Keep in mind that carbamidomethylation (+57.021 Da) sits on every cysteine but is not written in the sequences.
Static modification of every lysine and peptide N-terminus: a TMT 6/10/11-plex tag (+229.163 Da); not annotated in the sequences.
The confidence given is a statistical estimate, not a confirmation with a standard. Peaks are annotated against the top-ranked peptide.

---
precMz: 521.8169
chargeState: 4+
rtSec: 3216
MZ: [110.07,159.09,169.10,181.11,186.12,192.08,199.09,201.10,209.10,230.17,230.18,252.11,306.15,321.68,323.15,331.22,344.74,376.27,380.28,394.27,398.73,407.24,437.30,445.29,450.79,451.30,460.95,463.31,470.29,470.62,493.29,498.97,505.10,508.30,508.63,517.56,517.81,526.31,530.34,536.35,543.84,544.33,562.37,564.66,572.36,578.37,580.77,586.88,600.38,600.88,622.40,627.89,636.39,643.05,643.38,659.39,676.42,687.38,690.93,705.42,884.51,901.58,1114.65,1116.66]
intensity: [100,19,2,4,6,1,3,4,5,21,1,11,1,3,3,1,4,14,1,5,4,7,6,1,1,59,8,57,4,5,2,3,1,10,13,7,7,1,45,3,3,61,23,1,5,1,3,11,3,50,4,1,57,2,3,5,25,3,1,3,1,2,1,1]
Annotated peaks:
110.07	imm. H
159.09	imm. W
181.11	int. AH-CO
209.10	int. AH
230.17	whole tag
252.11	int. HN
323.15	int. AHN
331.22	b_1
344.74	b_2++
376.27	y_1
394.27	b_3++
398.73	y_5-NH3++
407.24	y_5++
445.29	y_2-H2O
451.30	b_4++
463.31	y_2
470.29	b_8+++
470.62	b_8+++ iso1
508.30	b_9+++
508.63	b_9+++ iso1
517.56	precursor-NH3++++
517.81	precursor-NH3++++ iso1
544.33	b_5++
562.37	y_3
600.88	b_6++
636.39	b_7++
659.39	y_4-NH3
676.42	y_4
884.51	y_6
901.58	b_4
Proposed peptides:
1. TKVNWLAHNVSK, confident
Molecular formula: C87[13C]12H161N22[15N]3O23
Calculated monoisotopic mass: 2083.2511 Da
Mass error: -6.0 ppm
Backbone bonds with an ion: 11 of 11
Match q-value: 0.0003
Observed mass: 2083.238 Da

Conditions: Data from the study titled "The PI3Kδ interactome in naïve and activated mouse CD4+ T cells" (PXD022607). Species of origin: Mus musculus. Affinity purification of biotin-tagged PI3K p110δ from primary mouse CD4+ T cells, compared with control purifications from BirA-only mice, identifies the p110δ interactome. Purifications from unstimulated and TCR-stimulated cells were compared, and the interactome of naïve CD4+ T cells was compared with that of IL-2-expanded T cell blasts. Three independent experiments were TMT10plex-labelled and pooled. Recorded for this sample: material: CD4+ T cell blasts; extract: streptavidin affinity purification; mixed: p110δ-AviTag vs control pull-down, unstimulated vs TCR-stimulated. Proteolysis: trypsin. How were the spectra acquired? On Q Exactive Plus, using HCD.